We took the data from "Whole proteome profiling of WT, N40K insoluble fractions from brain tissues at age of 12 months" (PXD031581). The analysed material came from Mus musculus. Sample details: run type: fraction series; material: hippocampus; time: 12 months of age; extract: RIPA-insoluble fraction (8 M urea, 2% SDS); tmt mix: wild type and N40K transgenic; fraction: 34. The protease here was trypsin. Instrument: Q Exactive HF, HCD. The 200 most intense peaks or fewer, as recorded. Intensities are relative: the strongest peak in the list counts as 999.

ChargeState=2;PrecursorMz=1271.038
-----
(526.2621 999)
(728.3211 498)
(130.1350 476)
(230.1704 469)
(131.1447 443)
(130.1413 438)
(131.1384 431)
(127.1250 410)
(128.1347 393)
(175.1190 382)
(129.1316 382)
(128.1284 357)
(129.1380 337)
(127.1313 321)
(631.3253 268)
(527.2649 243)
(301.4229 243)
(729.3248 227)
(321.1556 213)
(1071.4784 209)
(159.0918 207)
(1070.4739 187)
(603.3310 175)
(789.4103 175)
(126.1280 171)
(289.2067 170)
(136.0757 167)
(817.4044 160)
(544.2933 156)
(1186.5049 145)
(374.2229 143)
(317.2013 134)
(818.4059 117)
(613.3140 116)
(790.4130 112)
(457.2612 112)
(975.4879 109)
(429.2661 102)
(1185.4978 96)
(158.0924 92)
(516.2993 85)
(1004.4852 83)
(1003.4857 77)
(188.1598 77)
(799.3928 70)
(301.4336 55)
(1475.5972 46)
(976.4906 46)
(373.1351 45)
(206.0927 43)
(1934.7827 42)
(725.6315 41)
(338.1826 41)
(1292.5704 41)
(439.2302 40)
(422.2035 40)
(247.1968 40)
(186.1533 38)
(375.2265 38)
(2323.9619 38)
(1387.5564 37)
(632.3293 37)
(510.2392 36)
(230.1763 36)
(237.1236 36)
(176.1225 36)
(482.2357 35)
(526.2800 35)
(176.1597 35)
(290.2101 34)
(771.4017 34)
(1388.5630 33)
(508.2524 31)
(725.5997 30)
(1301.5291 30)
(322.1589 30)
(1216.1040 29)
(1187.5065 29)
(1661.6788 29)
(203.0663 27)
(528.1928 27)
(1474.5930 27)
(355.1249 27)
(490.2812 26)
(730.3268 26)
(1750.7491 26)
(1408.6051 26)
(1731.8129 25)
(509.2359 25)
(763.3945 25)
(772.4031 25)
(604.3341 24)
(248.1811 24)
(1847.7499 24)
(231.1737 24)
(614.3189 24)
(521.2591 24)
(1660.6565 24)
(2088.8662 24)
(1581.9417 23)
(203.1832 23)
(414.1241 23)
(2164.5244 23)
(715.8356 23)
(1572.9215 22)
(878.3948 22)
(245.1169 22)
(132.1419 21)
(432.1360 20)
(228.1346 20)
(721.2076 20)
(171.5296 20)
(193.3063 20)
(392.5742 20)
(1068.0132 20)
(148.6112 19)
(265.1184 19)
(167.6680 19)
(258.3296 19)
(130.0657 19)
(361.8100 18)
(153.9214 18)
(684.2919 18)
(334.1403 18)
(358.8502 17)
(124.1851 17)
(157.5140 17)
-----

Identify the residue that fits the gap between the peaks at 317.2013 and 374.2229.
Here the gap is 57.0216, a match for glycine (G) with its residue mass of 57.0215.

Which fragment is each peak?
y1 = 175.1190; y2 = 338.1826; y3 = 439.2302; y4 = 526.2621; y6 = 728.3211; y9 = 1070.4739; y10 = 1185.4978; y12 = 1387.5564; y13 = 1474.5930; b1 = 317.2013; b2 = 374.2229; b3 = 521.2591; y1-NH3 = 158.0924; y2-NH3 = 321.1556; y3-NH3 = 422.2035; y4-H2O = 508.2524; y4-NH3 = 509.2359; b3-CH4SO = 457.2612; b4-CH4SO = 544.2933; b5-CH4SO = 631.3253; b6-CH4SO = 817.4044; b7-CH4SO = 1003.4857; b10-CH4SO = 1292.5704; a1 = 289.2067; int(SD) = 203.0663; int(NL) = 228.1346; int(TY-CO) = 237.1236; int(TY) = 265.1184; int(SDDN) = 432.1360; Imm-Y = 136.0757; Imm-W = 159.0918; tag ion = 230.1704; reporter ion = 126.1280; reporter ion = 127.1250; reporter ion = 127.1313; reporter ion = 128.1284; reporter ion = 128.1347; reporter ion = 129.1316; reporter ion = 129.1380; reporter ion = 130.1350; reporter ion = 130.1413; reporter ion = 131.1384; reporter ion = 131.1447; reporter ion 13C = 132.1419; y1 13C = 176.1225; tag ion 13C = 231.1737; a1 13C = 290.2101; y2-NH3 13C = 322.1589; b2 13C = 375.2265; y4 13C = 527.2649; b5-CH4SO 13C = 632.3293; y6 13C = 729.3248; y6 13C2 = 730.3268; b6-CH4SO 13C = 818.4059; b7-CH4SO 13C = 1004.4852; y9 13C = 1071.4784; y12 13C = 1388.5630; y13 13C = 1475.5972

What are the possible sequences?
[TMT6plex]-SGM[Oxidation]SSWWSSDDNLDSDSTYR
Est. probability: 99%

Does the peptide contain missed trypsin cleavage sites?
No missed cleavages.

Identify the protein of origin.
Disks large-associated protein 2 (Dlgap2, Q8BJ42), residues 294 to 313.